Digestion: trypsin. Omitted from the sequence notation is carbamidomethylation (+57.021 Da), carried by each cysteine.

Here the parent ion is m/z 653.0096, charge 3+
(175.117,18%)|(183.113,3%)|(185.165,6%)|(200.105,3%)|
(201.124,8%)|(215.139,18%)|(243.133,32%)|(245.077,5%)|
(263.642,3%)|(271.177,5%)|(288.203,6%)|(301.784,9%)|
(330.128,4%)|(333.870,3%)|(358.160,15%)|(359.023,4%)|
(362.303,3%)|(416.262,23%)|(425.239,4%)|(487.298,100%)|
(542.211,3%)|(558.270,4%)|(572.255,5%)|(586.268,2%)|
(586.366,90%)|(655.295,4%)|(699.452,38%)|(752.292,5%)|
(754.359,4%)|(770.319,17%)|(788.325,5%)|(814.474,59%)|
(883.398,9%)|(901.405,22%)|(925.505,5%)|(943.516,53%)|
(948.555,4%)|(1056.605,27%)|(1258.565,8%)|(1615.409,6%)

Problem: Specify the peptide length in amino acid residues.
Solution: 17 residues.

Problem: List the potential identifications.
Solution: LEVDDESILEDLVAQIR - near certain

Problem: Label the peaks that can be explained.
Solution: y1 at 175.117, y2 at 288.203, y3 at 416.262, y4 at 487.298, y5 at 586.366, y6 at 699.452, y7 at 814.474, y8 at 943.516, y9 at 1056.605, b2 at 243.133, b5 at 572.255, b7 at 788.325, b8 at 901.405, b11 at 1258.565, y2-NH3 at 271.177, y8-H2O at 925.505, b7-H2O at 770.319, b8-H2O at 883.398, a2 at 215.139, internal SI-H2O at 183.113, internal AQ at 200.105, internal SI at 201.124, internal DE at 245.077, internal VDD at 330.128, internal LED at 358.160

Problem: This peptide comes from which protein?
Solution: Ubiquitin thioesterase OTU (SMACR_03531, A0A8S9A5C9), residues 17 to 33.

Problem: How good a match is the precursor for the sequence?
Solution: The m/z should be 653.0090 in theory, so the error is +0.9 ppm.

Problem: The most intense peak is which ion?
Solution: The signal at m/z 487.298 corresponds to y4, namely the last 4 residues (AQIR), charge 1+.

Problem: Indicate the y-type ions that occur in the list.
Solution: y1, y2, y3, y4, y5, y6, y7, y8 and y9.